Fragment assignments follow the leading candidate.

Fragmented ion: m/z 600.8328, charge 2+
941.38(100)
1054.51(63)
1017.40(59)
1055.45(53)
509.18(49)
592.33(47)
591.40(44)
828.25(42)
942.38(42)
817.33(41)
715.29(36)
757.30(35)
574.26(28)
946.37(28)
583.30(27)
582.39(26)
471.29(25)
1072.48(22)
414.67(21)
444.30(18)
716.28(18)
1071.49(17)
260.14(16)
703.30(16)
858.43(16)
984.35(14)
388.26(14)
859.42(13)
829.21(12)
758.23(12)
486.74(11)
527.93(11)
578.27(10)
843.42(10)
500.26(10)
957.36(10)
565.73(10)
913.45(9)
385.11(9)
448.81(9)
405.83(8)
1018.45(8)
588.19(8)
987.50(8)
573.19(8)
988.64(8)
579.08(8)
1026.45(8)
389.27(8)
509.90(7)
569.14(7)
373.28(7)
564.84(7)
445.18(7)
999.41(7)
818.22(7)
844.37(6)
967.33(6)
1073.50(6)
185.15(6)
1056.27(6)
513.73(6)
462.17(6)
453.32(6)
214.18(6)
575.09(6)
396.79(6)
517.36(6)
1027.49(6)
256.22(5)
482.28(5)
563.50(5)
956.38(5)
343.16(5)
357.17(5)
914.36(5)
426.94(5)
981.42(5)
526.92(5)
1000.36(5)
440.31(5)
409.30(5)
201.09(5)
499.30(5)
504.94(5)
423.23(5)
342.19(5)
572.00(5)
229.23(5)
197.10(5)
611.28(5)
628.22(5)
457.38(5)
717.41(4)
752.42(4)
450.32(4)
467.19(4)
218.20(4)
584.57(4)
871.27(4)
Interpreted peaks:
260.14	y2
373.28	y3
444.30	y4
858.43	y8
987.50	y9
214.18	b2
343.16	b3
440.31	b4
628.22	b6
757.30	b7
828.25	b8
414.67	b8(2+)
941.38	b9
471.29	b9(2+)
1054.51	b10
527.93	b10(2+)
197.10	b2-NH3
423.23	b4-NH3
509.18	b5-H2O
611.28	b6-NH3
913.45	a9
591.40	precursor-H2O(2+)
445.18	y4 M+1
758.23	b7 M+1
829.21	b8 M+1
942.38	b9 M+1
1055.45	b10 M+1
Sequences that fit:
* GREPSTEALLK - confident
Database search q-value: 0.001
Protein match: oligopeptidase A (KP509_12G069900, A0A8T2TK49)
Location: 791-801
Organism: Ceratopteris richardii
Observed mass: 1199.651 Da
Residues whose order the peaks leave open: G1-R2, S5-T6

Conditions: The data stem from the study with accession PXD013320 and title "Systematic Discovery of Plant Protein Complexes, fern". In terms of species, the sample is from Ceratopteris richardii. The sample: run type: fraction series; material: frond extract; extract: native extract, size exclusion chromatography. enzyme=trypsin. Data were collected on Orbitrap Fusion. Fragments were measured at unit resolution, so match them within 0.5 m/z.